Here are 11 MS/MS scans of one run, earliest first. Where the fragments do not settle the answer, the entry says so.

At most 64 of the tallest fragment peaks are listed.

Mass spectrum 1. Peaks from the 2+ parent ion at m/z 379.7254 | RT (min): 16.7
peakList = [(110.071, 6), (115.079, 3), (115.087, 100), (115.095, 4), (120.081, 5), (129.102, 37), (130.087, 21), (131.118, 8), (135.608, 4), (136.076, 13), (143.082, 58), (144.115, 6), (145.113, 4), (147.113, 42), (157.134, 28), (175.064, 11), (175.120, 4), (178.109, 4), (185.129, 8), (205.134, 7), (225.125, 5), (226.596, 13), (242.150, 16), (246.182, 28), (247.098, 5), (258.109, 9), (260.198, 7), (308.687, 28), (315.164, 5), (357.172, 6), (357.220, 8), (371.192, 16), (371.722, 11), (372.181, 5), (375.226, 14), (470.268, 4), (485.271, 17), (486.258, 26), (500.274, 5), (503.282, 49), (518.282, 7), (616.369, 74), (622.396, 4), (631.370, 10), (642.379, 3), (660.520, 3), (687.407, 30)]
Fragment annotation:
115.087 → a2
129.102 → y1-H2O
130.087 → y1-NH3
143.082 → b2
147.113 → y1
157.134 → AI-CO internal
185.129 → AI internal
242.150 → IQ internal
246.182 → y2
258.109 → QE internal
308.687 → y5²⁺
371.192 → IQE internal
375.226 → y3
485.271 → y4-H2O
486.258 → y4-NH3
503.282 → y4
616.369 → y5
687.407 → y6
Best candidate: AAIQEVK, probable, 95%
Calculated mass: 757.4334 Da
Explained intensity: 77%

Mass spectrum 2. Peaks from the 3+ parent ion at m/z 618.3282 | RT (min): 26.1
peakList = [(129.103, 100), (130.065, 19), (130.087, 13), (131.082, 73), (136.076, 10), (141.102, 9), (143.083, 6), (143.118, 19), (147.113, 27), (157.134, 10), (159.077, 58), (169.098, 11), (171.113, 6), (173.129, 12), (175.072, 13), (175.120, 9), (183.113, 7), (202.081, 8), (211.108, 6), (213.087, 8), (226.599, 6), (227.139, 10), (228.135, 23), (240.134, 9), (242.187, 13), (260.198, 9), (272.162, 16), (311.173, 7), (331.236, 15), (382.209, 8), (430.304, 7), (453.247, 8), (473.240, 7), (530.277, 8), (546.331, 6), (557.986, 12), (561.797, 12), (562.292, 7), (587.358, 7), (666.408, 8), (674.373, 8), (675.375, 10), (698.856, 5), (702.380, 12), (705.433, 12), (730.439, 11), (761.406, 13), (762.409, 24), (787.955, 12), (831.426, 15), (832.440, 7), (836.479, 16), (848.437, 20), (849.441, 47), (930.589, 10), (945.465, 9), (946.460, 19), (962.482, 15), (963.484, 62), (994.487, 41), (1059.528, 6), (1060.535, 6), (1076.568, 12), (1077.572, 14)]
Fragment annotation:
129.103 → y1-H2O
130.087 → y1-NH3
136.076 → Imm-Y
143.118 → a2
147.113 → y1
171.113 → b2
946.460 → b9
1059.528 → b10
1060.535 → b10 isotope
Best candidate: GLNAVTNFEINRYDVK, unlikely, 35%
Further peaks fit a co-eluting peptide: SALNSSEDVALK (2+), giving b2 159.077, y2 260.198, b3 272.162, y3 331.236, y4 430.304, y6 674.373, y7 761.406, y8 848.437, y9 962.482

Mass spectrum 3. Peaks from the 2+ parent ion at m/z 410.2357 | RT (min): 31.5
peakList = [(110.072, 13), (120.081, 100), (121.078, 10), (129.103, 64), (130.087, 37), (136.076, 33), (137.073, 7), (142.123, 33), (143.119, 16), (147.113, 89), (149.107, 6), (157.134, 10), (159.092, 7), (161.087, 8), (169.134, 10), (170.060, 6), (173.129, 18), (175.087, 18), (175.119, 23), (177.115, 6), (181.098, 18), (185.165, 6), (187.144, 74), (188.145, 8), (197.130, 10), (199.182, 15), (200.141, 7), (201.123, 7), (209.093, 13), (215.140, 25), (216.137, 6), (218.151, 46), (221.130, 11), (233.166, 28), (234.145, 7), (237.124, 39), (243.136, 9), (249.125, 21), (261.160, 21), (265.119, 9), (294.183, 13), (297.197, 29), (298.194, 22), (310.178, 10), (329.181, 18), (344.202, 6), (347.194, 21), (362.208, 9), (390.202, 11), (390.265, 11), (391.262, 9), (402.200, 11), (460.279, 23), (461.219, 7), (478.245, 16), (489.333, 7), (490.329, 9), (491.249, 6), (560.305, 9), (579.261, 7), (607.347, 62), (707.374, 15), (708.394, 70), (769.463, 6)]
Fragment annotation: -
Best candidate: none found

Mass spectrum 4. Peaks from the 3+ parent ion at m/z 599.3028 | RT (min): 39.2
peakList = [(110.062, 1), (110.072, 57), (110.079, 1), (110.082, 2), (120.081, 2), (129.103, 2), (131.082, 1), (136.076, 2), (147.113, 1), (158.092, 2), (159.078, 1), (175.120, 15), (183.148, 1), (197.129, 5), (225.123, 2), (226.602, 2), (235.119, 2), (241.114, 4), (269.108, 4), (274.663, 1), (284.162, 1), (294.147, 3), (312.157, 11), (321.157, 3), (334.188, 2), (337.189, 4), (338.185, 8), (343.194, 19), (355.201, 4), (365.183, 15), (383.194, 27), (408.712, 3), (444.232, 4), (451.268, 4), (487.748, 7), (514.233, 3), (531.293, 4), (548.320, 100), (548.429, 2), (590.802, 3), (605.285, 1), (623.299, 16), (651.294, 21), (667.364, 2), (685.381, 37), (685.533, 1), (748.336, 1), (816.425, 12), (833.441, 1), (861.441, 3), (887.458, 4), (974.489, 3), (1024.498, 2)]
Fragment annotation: -
Best candidate: unassigned

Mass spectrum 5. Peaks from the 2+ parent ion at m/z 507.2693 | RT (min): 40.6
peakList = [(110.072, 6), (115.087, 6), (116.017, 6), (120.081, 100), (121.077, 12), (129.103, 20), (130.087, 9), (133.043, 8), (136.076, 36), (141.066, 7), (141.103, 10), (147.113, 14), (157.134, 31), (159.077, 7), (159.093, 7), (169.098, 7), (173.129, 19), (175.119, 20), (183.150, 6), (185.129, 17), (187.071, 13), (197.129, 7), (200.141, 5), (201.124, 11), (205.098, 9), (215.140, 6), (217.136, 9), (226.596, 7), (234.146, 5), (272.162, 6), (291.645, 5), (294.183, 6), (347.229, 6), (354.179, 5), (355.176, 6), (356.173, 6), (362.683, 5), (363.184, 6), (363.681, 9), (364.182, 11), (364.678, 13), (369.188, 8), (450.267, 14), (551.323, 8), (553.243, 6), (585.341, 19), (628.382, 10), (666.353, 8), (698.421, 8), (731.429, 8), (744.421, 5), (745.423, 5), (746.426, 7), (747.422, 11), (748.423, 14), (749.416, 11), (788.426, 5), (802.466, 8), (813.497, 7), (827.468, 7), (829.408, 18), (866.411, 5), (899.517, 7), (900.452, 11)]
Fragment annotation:
120.081 → Imm-F
129.103 → y1-H2O
130.087 → y1-NH3
136.076 → Imm-Y
147.113 → y1
157.134 → a2
185.129 → b2
234.146 → y2
347.229 → y3
551.323 → y5
666.353 → y6
829.408 → y7
900.452 → y8
Best candidate: LAYDGFLSK, probable, 95%
Calculated mass: 1012.5229 Da
Explained intensity: 40%

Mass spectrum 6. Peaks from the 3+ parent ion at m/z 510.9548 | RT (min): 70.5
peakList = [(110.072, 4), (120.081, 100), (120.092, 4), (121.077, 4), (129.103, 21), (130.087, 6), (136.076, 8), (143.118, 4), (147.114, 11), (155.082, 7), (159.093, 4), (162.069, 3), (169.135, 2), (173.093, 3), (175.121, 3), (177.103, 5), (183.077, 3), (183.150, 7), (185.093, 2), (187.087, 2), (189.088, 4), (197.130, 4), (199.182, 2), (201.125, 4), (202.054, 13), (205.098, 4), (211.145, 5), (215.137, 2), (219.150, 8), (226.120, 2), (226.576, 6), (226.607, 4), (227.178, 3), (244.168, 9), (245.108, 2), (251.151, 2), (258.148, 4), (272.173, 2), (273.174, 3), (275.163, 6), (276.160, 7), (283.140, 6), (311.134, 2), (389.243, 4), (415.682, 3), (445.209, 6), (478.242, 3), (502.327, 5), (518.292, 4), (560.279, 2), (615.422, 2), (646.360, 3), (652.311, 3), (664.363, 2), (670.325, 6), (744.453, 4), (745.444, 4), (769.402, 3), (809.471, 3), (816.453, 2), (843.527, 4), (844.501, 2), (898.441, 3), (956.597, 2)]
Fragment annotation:
129.103 → y1-H2O
130.087 → y1-NH3
147.114 → y1
173.093 → a2
183.077 → b2-H2O
258.148 → y2-H2O
276.160 → y2
389.243 → y3
502.327 → y4
615.422 → y5
670.325 → b6-H2O
744.453 → y6
769.402 → b7-H2O
843.527 → y7
898.441 → b8-H2O
956.597 → y8
Best candidate: EAMDKIVEILLEK, confident, 99%
Calculated mass: 1529.8375 Da
Explained intensity: 23%

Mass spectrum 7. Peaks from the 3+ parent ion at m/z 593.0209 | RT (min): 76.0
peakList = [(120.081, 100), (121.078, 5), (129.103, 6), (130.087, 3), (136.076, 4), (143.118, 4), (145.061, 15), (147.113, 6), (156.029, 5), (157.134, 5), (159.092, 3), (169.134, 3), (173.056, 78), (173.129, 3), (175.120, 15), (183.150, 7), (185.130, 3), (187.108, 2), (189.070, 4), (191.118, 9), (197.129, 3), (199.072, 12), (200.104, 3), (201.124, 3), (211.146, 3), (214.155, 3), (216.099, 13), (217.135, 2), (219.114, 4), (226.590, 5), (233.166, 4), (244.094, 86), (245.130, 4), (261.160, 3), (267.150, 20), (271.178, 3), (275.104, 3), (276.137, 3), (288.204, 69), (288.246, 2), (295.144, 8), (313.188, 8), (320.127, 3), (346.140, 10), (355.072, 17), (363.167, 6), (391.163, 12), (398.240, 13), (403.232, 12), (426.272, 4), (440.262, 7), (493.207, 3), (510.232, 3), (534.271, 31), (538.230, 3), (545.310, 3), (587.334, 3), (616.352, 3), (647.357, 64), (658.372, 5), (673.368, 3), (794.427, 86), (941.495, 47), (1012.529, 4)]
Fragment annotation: -
Best candidate: unassigned
Several fragments fit a peptide of similar m/z: DGAFFLMDLR (2+), giving b2 173.056, y1 175.120, b3 244.094, y2 288.204, b4 391.163, y3 403.232, y4 534.271, b5 538.230, y5 647.357, y6 794.427, y7 941.495, y8 1012.529

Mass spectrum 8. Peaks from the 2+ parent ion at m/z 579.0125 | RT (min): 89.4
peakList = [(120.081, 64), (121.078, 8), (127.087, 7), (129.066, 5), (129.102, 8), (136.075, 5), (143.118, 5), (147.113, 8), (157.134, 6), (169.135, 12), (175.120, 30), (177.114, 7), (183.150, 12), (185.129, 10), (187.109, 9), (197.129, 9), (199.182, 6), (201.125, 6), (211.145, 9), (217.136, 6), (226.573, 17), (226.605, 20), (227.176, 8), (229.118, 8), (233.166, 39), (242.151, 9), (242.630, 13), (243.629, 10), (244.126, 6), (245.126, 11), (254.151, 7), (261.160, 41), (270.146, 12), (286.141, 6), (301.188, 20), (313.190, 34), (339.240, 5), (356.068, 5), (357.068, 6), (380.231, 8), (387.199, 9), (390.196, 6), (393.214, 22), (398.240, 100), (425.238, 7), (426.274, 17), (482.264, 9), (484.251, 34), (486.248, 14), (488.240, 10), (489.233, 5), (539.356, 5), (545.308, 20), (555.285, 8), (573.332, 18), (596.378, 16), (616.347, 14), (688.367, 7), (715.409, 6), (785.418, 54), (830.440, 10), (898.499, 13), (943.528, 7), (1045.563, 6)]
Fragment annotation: -
Best candidate: no reliable match
Several fragments fit a peptide of similar m/z: IFLPDGLLDR (2+), giving y1 175.120, b2 261.160, y5 573.332, y6 688.367, y7 785.418, y8 898.499, y9 1045.563

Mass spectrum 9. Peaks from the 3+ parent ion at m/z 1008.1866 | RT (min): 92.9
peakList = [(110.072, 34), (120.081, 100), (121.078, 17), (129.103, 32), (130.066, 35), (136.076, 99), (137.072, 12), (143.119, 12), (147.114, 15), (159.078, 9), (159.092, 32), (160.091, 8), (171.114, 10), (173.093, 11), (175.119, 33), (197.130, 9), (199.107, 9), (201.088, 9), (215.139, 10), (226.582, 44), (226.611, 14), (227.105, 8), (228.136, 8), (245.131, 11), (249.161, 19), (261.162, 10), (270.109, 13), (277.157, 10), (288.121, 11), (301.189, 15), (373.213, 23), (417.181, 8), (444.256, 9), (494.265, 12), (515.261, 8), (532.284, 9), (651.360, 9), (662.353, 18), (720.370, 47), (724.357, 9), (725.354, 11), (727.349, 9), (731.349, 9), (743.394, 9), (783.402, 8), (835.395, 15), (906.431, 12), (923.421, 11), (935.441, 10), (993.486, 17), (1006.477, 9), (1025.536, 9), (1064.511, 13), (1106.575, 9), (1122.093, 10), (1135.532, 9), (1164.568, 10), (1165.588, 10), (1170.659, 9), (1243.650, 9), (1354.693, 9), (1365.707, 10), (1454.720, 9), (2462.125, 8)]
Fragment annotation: -
Best candidate: no peptide assigned

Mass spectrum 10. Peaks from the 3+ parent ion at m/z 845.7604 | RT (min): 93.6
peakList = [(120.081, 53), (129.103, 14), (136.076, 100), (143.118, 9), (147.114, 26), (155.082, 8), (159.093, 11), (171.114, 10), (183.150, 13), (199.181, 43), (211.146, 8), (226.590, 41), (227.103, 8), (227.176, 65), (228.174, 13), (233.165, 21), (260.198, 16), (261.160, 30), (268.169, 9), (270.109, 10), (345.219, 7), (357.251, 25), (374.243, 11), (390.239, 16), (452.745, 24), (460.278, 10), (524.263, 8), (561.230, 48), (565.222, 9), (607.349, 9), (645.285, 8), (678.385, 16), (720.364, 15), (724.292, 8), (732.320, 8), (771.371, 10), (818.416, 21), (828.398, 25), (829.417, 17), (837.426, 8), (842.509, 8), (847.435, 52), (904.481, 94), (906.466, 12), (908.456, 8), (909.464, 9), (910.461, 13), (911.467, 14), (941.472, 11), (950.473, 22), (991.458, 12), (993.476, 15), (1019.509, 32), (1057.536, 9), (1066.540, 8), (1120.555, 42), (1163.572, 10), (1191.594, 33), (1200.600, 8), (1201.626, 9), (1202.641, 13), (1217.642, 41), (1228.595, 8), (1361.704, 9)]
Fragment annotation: -
Best candidate: unidentified

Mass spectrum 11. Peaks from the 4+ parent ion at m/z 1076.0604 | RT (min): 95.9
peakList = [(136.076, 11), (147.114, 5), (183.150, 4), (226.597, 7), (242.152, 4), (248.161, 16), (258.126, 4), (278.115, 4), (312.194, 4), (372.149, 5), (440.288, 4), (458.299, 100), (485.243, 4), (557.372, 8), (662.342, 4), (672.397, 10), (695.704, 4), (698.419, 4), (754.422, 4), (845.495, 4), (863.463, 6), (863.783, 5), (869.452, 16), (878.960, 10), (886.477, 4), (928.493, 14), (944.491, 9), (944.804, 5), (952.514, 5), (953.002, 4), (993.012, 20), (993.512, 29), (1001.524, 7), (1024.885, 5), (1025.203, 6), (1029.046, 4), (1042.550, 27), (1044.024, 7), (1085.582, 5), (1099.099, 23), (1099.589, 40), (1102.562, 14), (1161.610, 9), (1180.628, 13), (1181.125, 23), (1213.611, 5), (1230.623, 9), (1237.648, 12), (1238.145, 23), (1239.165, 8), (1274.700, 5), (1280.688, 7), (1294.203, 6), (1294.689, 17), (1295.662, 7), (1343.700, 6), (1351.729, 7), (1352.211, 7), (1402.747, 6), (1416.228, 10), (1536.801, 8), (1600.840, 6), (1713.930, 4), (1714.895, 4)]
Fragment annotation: -
Best candidate: no confident match

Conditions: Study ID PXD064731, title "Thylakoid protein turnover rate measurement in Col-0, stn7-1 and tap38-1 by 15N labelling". Sample species: Arabidopsis thaliana. Recorded for this sample: strain: Col-0; genotype: wild type; treatment: 15N metabolic labelling. Proteins were digested with trypsin. MS instrument: Orbitrap Exploris 240 | fragmentation: HCD.